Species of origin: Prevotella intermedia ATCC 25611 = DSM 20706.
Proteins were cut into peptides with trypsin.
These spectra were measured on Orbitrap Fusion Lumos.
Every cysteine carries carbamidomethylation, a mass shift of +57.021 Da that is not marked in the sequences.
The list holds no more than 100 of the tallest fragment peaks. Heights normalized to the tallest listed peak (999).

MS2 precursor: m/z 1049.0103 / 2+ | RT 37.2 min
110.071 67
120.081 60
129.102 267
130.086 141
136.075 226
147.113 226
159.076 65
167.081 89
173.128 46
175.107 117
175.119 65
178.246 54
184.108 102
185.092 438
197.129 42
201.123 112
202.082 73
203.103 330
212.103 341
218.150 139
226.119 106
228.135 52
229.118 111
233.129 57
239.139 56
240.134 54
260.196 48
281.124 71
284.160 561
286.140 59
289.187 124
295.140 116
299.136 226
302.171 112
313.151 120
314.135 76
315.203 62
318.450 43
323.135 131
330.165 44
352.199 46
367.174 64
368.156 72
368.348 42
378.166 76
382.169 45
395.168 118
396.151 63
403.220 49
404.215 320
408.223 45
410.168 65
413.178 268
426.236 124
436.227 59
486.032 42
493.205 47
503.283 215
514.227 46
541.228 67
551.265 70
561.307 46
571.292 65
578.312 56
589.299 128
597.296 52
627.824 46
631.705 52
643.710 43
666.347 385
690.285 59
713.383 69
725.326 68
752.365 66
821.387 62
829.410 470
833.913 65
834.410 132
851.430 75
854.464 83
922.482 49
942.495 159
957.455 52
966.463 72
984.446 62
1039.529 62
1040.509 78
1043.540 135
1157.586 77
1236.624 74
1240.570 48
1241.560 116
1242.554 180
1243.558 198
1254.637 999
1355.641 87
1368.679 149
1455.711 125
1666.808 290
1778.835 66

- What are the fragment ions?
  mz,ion
147.113,y1
218.150,y2
289.187,y3
404.215,y4
503.283,y5
666.347,y6
829.410,y7
942.495,y8
1043.540,y9
1157.586,y10
1254.637,y11
627.824,y11^2
1368.679,y12
1455.711,y13
1666.808,y15
833.913,y15^2
203.103,b2
302.171,b3
129.102,y1-H2O
130.086,y1-NH3
201.123,y2-NH3
1236.624,y11-H2O
1778.835,y16-NH3
185.092,b2-H2O
284.160,b3-H2O
175.107,a2
184.108,internal PN-CO
202.082,internal NS
212.103,internal PN
229.118,internal VE
281.124,internal PNS-H2O
286.140,internal VDA
295.140,internal PNT-H2O
299.136,internal PNS
313.151,internal PNT
330.165,internal TVE
378.166,internal YVD
413.178,internal PNSN
426.236,internal PNTL
541.228,internal YYVD
589.299,internal PNTLY
752.365,internal PNTLYY
136.075,imm(Y)

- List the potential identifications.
  TTVEPNSNPNTLYYVDAAK
Certainty: 99%

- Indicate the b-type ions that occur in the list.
  b2 and b3.

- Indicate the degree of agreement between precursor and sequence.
  Using the theoretical m/z of 1049.0104, one obtains an error of -0.1 ppm.

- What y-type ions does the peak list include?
  y1, y2, y3, y4, y5, y6, y7, y8, y9, y10, y11, y12, y13 and y15.